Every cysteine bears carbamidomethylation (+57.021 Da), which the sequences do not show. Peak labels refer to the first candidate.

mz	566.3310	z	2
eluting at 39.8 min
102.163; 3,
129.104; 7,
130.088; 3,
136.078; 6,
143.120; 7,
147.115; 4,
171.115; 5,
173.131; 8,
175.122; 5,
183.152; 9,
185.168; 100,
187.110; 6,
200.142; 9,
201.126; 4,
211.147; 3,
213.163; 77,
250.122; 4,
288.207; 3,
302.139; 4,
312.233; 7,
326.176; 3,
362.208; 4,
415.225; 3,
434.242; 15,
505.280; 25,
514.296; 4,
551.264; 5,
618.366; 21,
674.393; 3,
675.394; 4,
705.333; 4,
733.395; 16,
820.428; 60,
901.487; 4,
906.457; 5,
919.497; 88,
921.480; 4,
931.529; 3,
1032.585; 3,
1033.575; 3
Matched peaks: 175.122 -> y1, 185.168 -> a2, 187.110 -> VS internal, 213.163 -> b2, 302.139 -> VSD internal, 312.233 -> b3, 415.225 -> IVSD internal, 434.242 -> y4, 505.280 -> y5, 514.296 -> b5, 618.366 -> y6, 733.395 -> y7, 820.428 -> y8, 901.487 -> y9-H2O, 919.497 -> y9, 1032.585 -> y10
Best hit: VIVSDIAGTTR - high, 99%
Modified residues: none
Molecular formula: C48H86N14O17
Mass error: +15.8 ppm

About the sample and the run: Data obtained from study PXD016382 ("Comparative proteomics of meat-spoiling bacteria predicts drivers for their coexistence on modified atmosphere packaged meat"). Experimental condition: material: bacterial cells; medium: meat simulation medium; time: exponential growth phase. Cleaved with trypsin. The fragmentation method was HCD, and the measurements were made on Q Exactive HF-X.